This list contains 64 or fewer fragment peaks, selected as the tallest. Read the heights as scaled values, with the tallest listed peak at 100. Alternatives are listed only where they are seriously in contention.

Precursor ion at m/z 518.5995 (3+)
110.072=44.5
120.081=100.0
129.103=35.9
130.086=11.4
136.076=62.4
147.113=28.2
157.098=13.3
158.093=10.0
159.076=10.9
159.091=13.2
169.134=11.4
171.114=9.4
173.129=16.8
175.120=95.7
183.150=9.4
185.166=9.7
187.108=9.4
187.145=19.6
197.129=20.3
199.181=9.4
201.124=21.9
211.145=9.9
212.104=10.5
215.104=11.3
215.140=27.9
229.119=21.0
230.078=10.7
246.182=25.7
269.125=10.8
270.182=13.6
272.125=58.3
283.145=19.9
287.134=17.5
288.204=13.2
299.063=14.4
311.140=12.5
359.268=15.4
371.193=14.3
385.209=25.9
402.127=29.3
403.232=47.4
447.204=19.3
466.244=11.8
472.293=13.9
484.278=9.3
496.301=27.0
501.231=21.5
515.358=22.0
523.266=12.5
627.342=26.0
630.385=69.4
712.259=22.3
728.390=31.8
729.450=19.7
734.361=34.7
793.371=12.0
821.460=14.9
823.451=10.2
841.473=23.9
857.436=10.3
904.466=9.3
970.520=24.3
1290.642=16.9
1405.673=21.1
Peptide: YFNDGDIVDGVIVK (high, 99%)
Formula: C71H108N16O23
Mass error: -0.4 ppm
Share of listed intensity explained: 40%
Measured neutral mass: 1552.777 Da
Peaks accounted for:
110.072=44.5 (?)
120.081=100.0 (immonium F)
129.103=35.9 (y1-18)
130.086=11.4 (y1-17)
136.076=62.4 (immonium Y)
147.113=28.2 (y1)
157.098=13.3 (?)
158.093=10.0 (?)
159.076=10.9 (?)
159.091=13.2 (?)
169.134=11.4 (?)
171.114=9.4 (?)
173.129=16.8 (?)
175.120=95.7 (?)
183.150=9.4 (?)
185.166=9.7 (?)
187.108=9.4 (?)
187.145=19.6 (?)
197.129=20.3 (?)
199.181=9.4 (?)
201.124=21.9 (?)
211.145=9.9 (?)
212.104=10.5 (?)
215.104=11.3 (?)
215.140=27.9 (?)
229.119=21.0 (?)
230.078=10.7 (?)
246.182=25.7 (y2)
269.125=10.8 (?)
270.182=13.6 (int(GVI))
272.125=58.3 (int(VDG))
283.145=19.9 (a2)
287.134=17.5 (?)
288.204=13.2 (?)
299.063=14.4 (?)
311.140=12.5 (b2)
359.268=15.4 (y3)
371.193=14.3 (int(VDGV))
385.209=25.9 (int(GDIV))
402.127=29.3 (int(NDGD))
403.232=47.4 (?)
447.204=19.3 (?)
466.244=11.8 (?)
472.293=13.9 (?)
484.278=9.3 (?)
496.301=27.0 (?)
501.231=21.5 (?)
515.358=22.0 (y5)
523.266=12.5 (?)
627.342=26.0 (?)
630.385=69.4 (y6)
712.259=22.3 (b6)
728.390=31.8 (?)
729.450=19.7 (y7)
734.361=34.7 (?)
793.371=12.0 (?)
821.460=14.9 (?)
823.451=10.2 (?)
841.473=23.9 (?)
857.436=10.3 (?)
904.466=9.3 (?)
970.520=24.3 (?)
1290.642=16.9 (?)
1405.673=21.1 (?)

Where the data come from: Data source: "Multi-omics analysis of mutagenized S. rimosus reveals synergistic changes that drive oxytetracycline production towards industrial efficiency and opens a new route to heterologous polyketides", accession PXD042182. The sample derives from Streptomyces rimosus subsp. rimosus. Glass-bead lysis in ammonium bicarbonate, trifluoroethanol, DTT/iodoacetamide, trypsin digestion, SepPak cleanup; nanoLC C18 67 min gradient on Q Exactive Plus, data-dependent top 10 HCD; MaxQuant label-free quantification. Sample details: material: cells. The digestion used trypsin. The software merged each recognised isotope cluster into one peak at charge 1.